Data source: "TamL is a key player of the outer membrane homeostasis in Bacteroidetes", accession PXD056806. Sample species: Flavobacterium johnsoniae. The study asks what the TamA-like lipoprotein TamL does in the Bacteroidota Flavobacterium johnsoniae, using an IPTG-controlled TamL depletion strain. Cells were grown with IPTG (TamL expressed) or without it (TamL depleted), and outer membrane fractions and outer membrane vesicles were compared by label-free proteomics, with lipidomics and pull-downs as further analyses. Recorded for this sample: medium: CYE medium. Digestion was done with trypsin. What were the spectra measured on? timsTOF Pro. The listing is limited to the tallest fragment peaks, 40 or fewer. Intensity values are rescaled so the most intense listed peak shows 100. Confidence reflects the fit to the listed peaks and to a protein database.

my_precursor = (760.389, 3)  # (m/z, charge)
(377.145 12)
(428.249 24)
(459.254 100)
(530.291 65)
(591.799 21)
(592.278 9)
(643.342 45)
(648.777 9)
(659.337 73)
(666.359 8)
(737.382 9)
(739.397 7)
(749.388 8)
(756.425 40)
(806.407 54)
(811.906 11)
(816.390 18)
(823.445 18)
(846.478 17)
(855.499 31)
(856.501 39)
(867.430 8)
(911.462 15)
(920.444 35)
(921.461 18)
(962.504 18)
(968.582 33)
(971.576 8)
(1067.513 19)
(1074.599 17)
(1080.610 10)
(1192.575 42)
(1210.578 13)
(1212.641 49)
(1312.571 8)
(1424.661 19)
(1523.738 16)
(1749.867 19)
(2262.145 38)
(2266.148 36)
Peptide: AKESNIIVLEDFNFEAPNTK (high)
Chemical formula: C102H159N25O34; Cleavages seen: 10 of 19; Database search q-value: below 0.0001; Order taken from the database: A1-I6, E10-D11, P17-K20
Ions assigned:
  459.254 y4+
  659.337 y6+
  530.291 y5+
  806.407 y7+
  1212.641 b11+
  643.342 b6+
  756.425 b7+
  920.444 y8+
  968.582 b9+
  855.499 b8+
  428.249 b8++
  1067.513 y9+
  1424.661 y12+
  1749.867 b15+
  1523.738 y13+
  377.145 DFN internal
  1080.610 b10-NH3+
  737.382 b13++
  739.397 b7-NH3+